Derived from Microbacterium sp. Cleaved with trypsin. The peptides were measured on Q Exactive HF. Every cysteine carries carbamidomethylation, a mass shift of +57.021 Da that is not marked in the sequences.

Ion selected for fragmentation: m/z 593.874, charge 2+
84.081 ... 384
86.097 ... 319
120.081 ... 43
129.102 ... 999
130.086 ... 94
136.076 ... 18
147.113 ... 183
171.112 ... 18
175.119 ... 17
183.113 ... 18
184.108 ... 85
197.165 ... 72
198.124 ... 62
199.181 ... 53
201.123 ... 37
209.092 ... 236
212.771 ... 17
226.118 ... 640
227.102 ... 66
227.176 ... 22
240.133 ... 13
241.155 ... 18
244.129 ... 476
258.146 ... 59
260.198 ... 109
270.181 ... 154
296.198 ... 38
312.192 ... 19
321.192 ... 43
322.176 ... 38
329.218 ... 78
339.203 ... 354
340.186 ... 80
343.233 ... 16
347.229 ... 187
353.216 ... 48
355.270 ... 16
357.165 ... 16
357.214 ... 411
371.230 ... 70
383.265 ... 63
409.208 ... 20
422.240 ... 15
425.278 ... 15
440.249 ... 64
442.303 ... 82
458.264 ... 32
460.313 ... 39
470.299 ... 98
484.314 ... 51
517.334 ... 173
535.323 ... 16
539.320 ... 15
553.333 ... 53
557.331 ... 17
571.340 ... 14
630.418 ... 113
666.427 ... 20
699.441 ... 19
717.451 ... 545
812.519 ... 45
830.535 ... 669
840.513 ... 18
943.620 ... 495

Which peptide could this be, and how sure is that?
* DKLISLGLSLK - 0.99

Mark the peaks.
m/z 84.08: imm(K-NH3)
m/z 86.10: imm(L/I)
m/z 129.10: y1-H2O+
m/z 130.09: y1-NH3+
m/z 147.11: y1+
m/z 171.11: LG internal
m/z 183.11: IS-H2O internal
m/z 199.18: LI-CO internal
m/z 201.12: IS internal
m/z 226.12: b2-H2O+
m/z 227.10: b2-NH3+
m/z 227.18: LI internal
m/z 240.13: SLG-H2O internal
m/z 244.13: b2+
m/z 258.15: SLG internal
m/z 260.20: y2+
m/z 329.22: a3+
m/z 339.20: b3-H2O+
m/z 340.19: b3-NH3+
m/z 347.23: y3+
m/z 355.27: KLI internal
m/z 357.21: b3+
m/z 371.23: ISLG internal
m/z 442.30: y4-H2O+
m/z 460.31: y4+
m/z 470.30: b4+
m/z 517.33: y5+
m/z 539.32: b5-H2O+
m/z 557.33: b5+
m/z 630.42: y6+
m/z 699.44: y7-H2O+
m/z 717.45: y7+
m/z 812.52: y8-H2O+
m/z 830.54: y8+
m/z 840.51: b8+
m/z 943.62: y9+

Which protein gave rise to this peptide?
DNA-directed RNA polymerase subunit alpha (NMQ05_14460, A0ACD4B485, Microbacterium maritypicum), residues 299 to 309.

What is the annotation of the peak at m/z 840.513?
The signal at m/z 840.513 is annotated b8+: the first 8 residues (DKLISLGL), charge 1+.